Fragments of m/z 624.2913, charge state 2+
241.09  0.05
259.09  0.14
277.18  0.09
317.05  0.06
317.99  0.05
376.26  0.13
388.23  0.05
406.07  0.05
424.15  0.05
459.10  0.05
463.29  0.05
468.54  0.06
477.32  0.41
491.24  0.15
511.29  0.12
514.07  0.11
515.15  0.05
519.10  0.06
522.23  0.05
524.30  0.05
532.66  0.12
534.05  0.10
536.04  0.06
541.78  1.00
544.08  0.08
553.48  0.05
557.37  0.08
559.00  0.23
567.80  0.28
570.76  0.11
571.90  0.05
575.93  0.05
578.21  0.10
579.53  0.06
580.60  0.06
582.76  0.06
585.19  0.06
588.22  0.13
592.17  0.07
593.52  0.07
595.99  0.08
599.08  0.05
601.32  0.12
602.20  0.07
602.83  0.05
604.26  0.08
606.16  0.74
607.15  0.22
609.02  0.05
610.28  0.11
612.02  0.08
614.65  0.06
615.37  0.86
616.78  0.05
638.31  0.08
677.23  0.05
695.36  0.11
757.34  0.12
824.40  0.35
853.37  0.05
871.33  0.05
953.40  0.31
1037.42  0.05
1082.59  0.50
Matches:
1) [TMT6plex]-FNFGEEEF [firm, 99%]
Mods: a TMT 6/10/11-plex tag on the N-terminus | Calculated monoisotopic mass: 1246.5709 Da | Share of listed intensity explained: 34% | Bond coverage: 7 of 7 | Cleavage: one end was not made by the enzyme
Fragment ions:
241.09  0.05 n/a
259.09  0.14 n/a
277.18  0.09 y2-H2O
317.05  0.06 n/a
317.99  0.05 n/a
376.26  0.13 n/a
388.23  0.05 n/a
406.07  0.05 y3-H2O
424.15  0.05 y3
459.10  0.05 n/a
463.29  0.05 a2
468.54  0.06 n/a
477.32  0.41 n/a
491.24  0.15 b2
511.29  0.12 n/a
514.07  0.11 n/a
515.15  0.05 n/a
519.10  0.06 n/a
522.23  0.05 n/a
524.30  0.05 n/a
532.66  0.12 n/a
534.05  0.10 n/a
536.04  0.06 n/a
541.78  1.00 n/a
544.08  0.08 n/a
553.48  0.05 n/a
557.37  0.08 n/a
559.00  0.23 n/a
567.80  0.28 n/a
570.76  0.11 n/a
571.90  0.05 n/a
575.93  0.05 n/a
578.21  0.10 n/a
579.53  0.06 n/a
580.60  0.06 n/a
582.76  0.06 n/a
585.19  0.06 n/a
588.22  0.13 n/a
592.17  0.07 y5-H2O
593.52  0.07 n/a
595.99  0.08 n/a
599.08  0.05 n/a
601.32  0.12 n/a
602.20  0.07 n/a
602.83  0.05 n/a
604.26  0.08 n/a
606.16  0.74 n/a
607.15  0.22 n/a
609.02  0.05 n/a
610.28  0.11 y5 or a3
612.02  0.08 n/a
614.65  0.06 n/a
615.37  0.86 p-H2O^2
616.78  0.05 n/a
638.31  0.08 b3
677.23  0.05 n/a
695.36  0.11 b4
757.34  0.12 y6
824.40  0.35 b5
853.37  0.05 y7-H2O
871.33  0.05 y7
953.40  0.31 b6
1037.42  0.05 n/a
1082.59  0.50 b7

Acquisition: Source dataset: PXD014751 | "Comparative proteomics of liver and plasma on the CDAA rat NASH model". The analysed material came from Rattus norvegicus. Conditions of this sample: strain: Han Wistar (RjHan:WI); time: 12 weeks on diet; diet: CDAA and CSAA animals mixed in one TMT plex. Digestion: trypsin. Which instrument and fragmentation? Orbitrap Fusion Lumos and CID. Fragment masses are of low resolution, good to about 0.5 m/z.